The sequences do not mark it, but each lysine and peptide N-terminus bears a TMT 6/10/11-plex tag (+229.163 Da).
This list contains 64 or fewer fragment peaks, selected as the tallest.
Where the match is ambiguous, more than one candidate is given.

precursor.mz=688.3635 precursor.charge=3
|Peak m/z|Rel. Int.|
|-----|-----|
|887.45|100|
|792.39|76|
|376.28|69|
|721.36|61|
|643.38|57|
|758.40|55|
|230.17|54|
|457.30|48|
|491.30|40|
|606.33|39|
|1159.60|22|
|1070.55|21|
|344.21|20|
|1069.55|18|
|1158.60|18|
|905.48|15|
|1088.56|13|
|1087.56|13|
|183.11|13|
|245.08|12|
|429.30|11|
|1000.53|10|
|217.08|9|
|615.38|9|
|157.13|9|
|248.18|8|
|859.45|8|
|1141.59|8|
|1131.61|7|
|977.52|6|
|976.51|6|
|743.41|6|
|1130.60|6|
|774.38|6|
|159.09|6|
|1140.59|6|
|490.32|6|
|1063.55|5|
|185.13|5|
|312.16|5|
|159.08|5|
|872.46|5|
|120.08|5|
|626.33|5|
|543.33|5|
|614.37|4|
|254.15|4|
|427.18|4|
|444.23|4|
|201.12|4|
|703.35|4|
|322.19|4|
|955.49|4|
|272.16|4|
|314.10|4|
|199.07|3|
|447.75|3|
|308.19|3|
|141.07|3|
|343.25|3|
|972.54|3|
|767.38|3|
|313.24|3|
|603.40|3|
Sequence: NLWDEISAIADDDK
Reliability: confident, 99%
Not ruled out: n/a
Molecular formula: C85[13C]8H145N19[15N]2O31 | Theoretical neutral mass: 2062.0624 Da | Bonds covered: 13 of 13 | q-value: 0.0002 | Source protein: GH15296p (Scp1, Q8MSI2) | Location: 60-73 | Order taken from the database: none
Peak assignments:
mz,ion
376.28,y1
491.30,y2
606.33,y3
721.36,y4
792.39,y5
905.48,y6
976.51,y7
1063.55,y8
344.21,b1
457.30,b2
643.38,b3
758.40,b4
887.45,b5
1000.53,b6
1087.56,b7
1158.60,b8
703.35,y4-H2O
774.38,y5-H2O
1159.60,y9-NH3
1069.55,b7-H2O
1140.59,b8-H2O
429.30,a2
615.38,a3
859.45,a5
972.54,a6
1130.60,a8
141.07,internal SA-H2O
157.13,internal AI-CO
159.08,internal SA
183.11,internal IS-H2O
185.13,internal AI
201.12,internal IS
217.08,internal DE-CO
245.08,internal DE
254.15,internal ISA-H2O
272.16,internal ISA
159.09,immonium W
230.17,tag ion
977.52,y7 iso1
1070.55,b7-H2O iso1
1088.56,b7 iso1
1131.61,a8 iso1
1141.59,b8-H2O iso1

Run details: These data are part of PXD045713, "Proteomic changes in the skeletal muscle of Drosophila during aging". Sample: Drosophila melanogaster. Sample details: run type: fraction series; strain: w1118; material: thorax (skeletal muscle), male; mixed conditions: age 1 week and 8 weeks; fraction: 11. Enzymatic digestion was performed using trypsin. Spectra were acquired by HCD fragmentation; the instrument was Orbitrap Fusion.